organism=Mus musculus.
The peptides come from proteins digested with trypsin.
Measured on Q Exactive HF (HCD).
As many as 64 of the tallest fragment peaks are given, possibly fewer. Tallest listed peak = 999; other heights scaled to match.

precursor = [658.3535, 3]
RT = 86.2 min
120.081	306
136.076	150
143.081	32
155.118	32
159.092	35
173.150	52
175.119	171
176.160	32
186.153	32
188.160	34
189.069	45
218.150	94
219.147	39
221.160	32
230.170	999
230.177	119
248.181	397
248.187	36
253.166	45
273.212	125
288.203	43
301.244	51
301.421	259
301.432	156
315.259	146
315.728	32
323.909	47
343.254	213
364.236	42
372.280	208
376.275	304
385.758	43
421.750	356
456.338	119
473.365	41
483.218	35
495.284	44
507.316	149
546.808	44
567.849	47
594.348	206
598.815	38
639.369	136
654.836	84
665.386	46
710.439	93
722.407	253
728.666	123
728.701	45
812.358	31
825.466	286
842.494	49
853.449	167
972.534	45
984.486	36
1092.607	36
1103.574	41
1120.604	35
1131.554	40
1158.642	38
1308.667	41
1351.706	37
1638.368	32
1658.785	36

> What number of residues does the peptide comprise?
A total of 13 residues.

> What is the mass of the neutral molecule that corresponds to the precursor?
1972.039 Da. Working: subtract the proton mass 1.00728 from the m/z, then multiply by 3.

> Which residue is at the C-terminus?
Lysine [K].

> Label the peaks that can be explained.
120.08 imm(F)
189.07 int. MG
230.17 whole tag
315.26 a1
343.25 b1
364.24 b4++
376.28 y1
421.75 b5++
456.34 b2
495.28 b6++
507.32 y2
594.35 y3
654.84 b9++
665.39 y4
710.44 b4-NH3
722.41 y5
825.47 b5-NH3
842.49 b5
853.45 y6
972.53 b6-NH3
984.49 y7
1092.61 a7
1103.57 b7-NH3
1120.60 b7
1131.55 y8
1308.67 b9

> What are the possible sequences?
1) (+229.16)-ILRDDFMMGASMK(+229.16) (99%)

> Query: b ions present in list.
b1, b2, b4, b5, b6, b7 and b9.

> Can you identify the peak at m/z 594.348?
The annotation at m/z 594.348 is y3, which stands for the last 3 residues (SMK), charge 1+.